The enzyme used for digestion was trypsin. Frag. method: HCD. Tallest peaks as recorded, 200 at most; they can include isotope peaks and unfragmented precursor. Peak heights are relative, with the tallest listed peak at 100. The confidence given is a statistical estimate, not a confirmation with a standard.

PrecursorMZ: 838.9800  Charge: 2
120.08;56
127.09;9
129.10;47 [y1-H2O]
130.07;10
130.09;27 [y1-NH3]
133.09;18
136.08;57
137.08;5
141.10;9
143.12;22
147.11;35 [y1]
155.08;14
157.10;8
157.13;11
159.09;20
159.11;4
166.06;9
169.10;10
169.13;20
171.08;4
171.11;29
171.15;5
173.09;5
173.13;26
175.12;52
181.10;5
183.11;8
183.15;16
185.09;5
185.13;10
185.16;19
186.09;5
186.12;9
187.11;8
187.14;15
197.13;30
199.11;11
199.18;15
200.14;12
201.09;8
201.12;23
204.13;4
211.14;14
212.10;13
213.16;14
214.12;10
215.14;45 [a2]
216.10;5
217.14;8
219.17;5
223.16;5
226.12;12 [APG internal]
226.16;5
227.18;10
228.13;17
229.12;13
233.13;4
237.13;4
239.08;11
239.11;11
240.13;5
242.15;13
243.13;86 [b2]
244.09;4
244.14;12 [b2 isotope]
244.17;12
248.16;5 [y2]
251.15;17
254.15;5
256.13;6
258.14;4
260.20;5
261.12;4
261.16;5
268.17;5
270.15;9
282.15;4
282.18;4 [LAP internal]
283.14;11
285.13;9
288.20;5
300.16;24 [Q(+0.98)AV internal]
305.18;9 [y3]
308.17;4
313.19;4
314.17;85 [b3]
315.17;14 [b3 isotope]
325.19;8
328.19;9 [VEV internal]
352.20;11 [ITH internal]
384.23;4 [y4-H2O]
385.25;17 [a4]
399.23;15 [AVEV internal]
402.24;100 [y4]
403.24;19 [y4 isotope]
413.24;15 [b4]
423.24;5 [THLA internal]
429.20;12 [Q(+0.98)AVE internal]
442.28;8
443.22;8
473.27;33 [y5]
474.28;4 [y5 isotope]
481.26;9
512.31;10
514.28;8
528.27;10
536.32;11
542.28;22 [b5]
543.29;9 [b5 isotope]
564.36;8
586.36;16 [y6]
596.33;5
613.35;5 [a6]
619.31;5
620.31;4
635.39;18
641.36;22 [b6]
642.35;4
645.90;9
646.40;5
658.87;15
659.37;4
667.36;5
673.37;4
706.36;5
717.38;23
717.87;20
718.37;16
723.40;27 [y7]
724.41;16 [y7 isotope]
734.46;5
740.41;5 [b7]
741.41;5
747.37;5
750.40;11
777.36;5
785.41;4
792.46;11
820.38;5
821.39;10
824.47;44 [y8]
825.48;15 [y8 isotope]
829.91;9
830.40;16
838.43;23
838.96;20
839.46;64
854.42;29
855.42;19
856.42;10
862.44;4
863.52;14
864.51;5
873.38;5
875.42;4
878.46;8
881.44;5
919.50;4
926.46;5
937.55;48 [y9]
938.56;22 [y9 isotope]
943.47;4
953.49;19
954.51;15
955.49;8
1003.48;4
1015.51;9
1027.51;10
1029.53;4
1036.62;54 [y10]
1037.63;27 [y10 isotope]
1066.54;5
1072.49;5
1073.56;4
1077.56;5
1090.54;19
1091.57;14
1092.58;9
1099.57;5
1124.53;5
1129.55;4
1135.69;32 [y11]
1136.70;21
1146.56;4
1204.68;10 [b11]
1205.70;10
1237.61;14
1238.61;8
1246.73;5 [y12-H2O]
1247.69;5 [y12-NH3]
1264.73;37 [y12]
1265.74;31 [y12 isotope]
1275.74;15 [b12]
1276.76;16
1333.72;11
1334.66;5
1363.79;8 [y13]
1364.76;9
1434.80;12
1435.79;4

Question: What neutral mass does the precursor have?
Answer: 1675.945 Da, found by subtracting 1.00728 from the m/z and multiplying the difference by 2.

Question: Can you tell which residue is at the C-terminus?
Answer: K (lysine).

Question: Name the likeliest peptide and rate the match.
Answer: LQ(+0.98)AVEVVITHLAPGTK (0.99)

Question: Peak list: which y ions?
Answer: y1, y2, y3, y4, y5, y6, y7, y8, y9, y10, y11, y12 and y13.

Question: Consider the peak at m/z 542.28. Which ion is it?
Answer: The peak at m/z 542.28 belongs to b5, i.e. the first 5 residues (LQAVE), charge 1+.

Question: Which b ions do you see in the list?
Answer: b2, b3, b4, b5, b6, b7, b11 and b12.

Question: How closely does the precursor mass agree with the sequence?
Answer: m/z calculated: 838.9827. Resulting error: -3.2 ppm.